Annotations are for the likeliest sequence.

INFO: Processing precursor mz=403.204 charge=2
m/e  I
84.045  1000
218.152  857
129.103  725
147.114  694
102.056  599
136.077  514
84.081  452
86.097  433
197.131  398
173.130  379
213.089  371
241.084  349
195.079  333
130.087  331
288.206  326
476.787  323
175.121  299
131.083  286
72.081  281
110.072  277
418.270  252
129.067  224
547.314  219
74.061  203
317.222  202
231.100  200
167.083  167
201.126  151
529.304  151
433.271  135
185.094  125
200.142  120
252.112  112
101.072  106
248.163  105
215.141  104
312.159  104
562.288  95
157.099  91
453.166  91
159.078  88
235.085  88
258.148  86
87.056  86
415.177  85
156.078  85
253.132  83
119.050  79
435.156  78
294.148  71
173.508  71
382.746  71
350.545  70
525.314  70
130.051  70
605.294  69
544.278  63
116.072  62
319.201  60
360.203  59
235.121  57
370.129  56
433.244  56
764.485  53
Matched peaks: 72.08: V immonium | 74.06: T immonium | 84.05: E-H2O immonium | 84.08: K-NH3 immonium | 102.06: a1 | 129.10: y1-H2O | 130.09: y1-NH3 | 147.11: y1 | 200.14: y2-H2O | 201.13: y2-NH3 | 218.15: y2 | 231.10: a2 | 241.08: b2-H2O | 317.22: y3 | 370.13: b3-H2O | 418.27: y4 | 529.30: y5-H2O | 547.31: y5
Likeliest peptide: EEETVAK - 99%
Modifications: none | Molecular formula: C33H56N8O15 | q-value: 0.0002 | Measured neutral mass: 804.393 Da

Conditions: Biological source: Saccharomyces cerevisiae. Conditions of this sample: method: nano C18 LC, Orbitrap Fusion DDA, label-free. The proteins underwent trypsin digestion. Fragment ions were generated by HCD.